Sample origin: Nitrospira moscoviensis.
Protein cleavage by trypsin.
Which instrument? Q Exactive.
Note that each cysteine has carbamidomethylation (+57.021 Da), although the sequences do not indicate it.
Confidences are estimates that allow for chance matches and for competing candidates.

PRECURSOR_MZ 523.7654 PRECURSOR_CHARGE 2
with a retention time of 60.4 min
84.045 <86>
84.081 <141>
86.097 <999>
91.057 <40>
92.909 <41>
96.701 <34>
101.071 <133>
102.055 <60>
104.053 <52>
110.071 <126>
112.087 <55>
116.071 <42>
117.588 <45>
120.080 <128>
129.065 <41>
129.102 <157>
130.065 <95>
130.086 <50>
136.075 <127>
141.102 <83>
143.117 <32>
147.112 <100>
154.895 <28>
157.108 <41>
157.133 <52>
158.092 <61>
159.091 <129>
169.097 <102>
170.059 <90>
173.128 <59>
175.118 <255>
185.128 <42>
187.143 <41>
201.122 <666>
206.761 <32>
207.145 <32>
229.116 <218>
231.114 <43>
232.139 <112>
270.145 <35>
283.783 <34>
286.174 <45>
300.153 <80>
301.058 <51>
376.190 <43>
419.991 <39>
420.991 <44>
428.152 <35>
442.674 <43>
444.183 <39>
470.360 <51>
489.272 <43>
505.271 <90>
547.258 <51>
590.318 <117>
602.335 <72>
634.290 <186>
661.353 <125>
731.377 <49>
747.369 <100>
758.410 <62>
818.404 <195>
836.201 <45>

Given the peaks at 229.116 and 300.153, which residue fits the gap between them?
The spacing comes out at 71.037. That corresponds to alanine (A), residue mass 71.037.

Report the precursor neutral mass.
The value is 1045.516 Da, the product of (m/z − 1.00728) and 2.

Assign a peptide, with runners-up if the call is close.
DIALSWEGR - 0.99

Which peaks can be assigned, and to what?
86.097 -> imm. L/I | 201.122 -> a2+ | 175.118 -> y1+ | 229.116 -> b2+ | 818.404 -> y7+ | 634.290 -> y5+ | 159.091 -> imm. W | 232.139 -> y2+ | 747.369 -> y6+ | 84.045 -> imm. E-H2O | 300.153 -> b3+ | 158.092 -> y1-NH3+ | 102.055 -> imm. E | 112.087 -> imm. R-NH3 | 157.133 -> int IA-CO | 547.258 -> y4+ | 185.128 -> int IA | 157.108 -> y1-H2O+

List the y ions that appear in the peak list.
y1, y2, y4, y5, y6 and y7.

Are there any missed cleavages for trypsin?
None.

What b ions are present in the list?
b2 and b3.